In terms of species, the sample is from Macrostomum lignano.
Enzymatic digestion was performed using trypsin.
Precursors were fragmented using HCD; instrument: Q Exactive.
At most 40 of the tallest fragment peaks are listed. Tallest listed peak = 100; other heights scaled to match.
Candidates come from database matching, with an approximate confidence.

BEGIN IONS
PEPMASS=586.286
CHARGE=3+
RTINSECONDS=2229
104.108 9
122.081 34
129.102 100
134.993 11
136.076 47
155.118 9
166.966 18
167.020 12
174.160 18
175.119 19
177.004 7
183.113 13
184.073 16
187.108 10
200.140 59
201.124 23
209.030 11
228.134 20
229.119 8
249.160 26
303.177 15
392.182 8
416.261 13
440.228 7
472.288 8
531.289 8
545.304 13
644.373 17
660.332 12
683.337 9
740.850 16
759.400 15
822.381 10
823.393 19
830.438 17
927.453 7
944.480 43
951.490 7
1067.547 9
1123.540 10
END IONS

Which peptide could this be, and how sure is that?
{"IYDLEGDKYDLEQR": "confident"}

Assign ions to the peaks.
136.08 Y immonium
175.12 y1
249.16 a2
303.18 y2
392.18 b3
545.30 y4
660.33 y5
683.34 y11(2+)
740.85 y12(2+)
822.38 y13(2+)
823.39 y6
951.49 y7
1123.54 y9

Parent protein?
Troponin T (BOX15_Mlig013920g2, A0A267DAM4), residues 220 to 233 (other genes whose proteins hold it: 2).

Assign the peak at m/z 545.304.
What appears at m/z 545.304 is y4, namely the last 4 residues (LEQR), charge 1+.